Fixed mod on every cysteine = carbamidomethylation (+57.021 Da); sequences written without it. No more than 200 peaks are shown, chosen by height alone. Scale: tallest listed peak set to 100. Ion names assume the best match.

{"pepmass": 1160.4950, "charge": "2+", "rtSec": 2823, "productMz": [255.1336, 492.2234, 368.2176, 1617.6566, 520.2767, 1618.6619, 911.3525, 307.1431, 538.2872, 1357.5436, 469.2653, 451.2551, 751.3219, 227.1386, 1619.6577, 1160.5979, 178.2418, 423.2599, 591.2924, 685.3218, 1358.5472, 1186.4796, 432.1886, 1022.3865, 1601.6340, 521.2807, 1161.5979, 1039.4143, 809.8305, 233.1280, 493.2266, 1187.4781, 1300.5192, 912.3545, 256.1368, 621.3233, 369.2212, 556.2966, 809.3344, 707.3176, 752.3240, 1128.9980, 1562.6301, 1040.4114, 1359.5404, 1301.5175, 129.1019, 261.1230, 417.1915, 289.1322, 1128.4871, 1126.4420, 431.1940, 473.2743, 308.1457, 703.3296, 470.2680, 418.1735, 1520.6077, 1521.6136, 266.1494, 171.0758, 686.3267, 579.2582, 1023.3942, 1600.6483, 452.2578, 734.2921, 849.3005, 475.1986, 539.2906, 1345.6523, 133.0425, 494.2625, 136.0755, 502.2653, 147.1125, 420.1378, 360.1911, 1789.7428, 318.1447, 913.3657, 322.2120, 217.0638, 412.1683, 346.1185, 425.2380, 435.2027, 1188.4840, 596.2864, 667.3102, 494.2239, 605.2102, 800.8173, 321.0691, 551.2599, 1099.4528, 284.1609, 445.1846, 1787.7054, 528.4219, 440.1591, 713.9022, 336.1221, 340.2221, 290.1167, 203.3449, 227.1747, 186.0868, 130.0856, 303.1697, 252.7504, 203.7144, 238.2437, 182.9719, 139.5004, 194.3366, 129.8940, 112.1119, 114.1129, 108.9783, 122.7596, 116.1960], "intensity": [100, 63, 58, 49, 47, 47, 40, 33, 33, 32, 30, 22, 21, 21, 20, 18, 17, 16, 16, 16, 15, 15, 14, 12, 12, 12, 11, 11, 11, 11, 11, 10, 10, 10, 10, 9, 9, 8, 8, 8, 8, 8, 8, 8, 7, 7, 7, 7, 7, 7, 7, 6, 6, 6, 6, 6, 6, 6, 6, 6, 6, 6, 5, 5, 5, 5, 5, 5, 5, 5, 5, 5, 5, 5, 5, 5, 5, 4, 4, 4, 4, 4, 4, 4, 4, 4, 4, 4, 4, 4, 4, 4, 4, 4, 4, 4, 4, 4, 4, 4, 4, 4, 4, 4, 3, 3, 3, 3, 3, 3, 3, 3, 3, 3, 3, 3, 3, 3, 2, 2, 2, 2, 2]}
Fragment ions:
147.1125: y1 +K
307.1431: y2 +C
435.2027: y3 +Q
492.2234: y4 +G
591.2924: y5 +V
751.3219: y6 +C
911.3525: y7 +C
1039.4143: y8 +Q
1186.4796: y9 +F
1300.5192: y10 +N
1357.5436: y11 +G
1520.6077: y12 +Y
1617.6566: y13 +P
809.3344: y13(2+)
255.1336: b2 +[+26.0157]-LD
368.2176: b3 +L
469.2653: b4 +T
556.2966: b5 +S
703.3296: b6 +M[+15.9949]
129.1019: y1-H2O
130.0856: y1-NH3
289.1322: y2-H2O
290.1167: y2-NH3
417.1915: y3-H2O
418.1735: y3-NH3
475.1986: y4-NH3
734.2921: y6-NH3
1022.3865: y8-NH3
800.8173: y13-NH3(2+)
451.2551: b4-H2O
538.2872: b5-H2O
685.3218: b6-H2O
112.1119: a1
227.1386: a2
340.2221: a3
186.0868: internal-GQ
233.1280: internal-PY-CO
261.1230: internal-PY
318.1447: internal-PYG
321.0691: internal-CC
336.1221: internal-TSM[+15.9949]
346.1185: internal-GQC
420.1378: internal-CCV
432.1886: internal-PYGN
445.1846: internal-CVGQ
579.2582: internal-PYGNF
707.3176: internal-PYGNFQ
133.0425: immonium C(cam)
136.0755: immonium Y
256.1368: b2+i
308.1457: y2+i
369.2212: b3+i
452.2578: b4-H2O+i
470.2680: b4+i
493.2266: y4+i
539.2906: b5-H2O+i
686.3267: b6-H2O+i
752.3240: y6+i
809.8305: y13(2+)+i
912.3545: y7+i
913.3657: y7+2i
1023.3942: y8-NH3+i
1040.4114: y8+i
1187.4781: y9+i
1188.4840: y9+2i
1301.5175: y10+i
1358.5472: y11+i
1359.5404: y11+2i
1521.6136: y12+i
1618.6619: y13+i
1619.6577: y13+2i
Call: [+26.0157]-LDLTSM[+15.9949]PYGNFQCCVGQCK
Estimated probability: 90%
Error: -1.6 ppm; Matched intensity: 75%; Protein: Lipocalin-like domain-containing protein (CTM62_06575, A0A2D3L7J4); Residues: 79-97

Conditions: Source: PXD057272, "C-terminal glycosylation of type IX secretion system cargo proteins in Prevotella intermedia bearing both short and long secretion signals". Sample source (organism): Prevotella intermedia ATCC 25611 = DSM 20706. Enzyme: trypsin. The mass spectrometer used for acquisition was Orbitrap Fusion Lumos.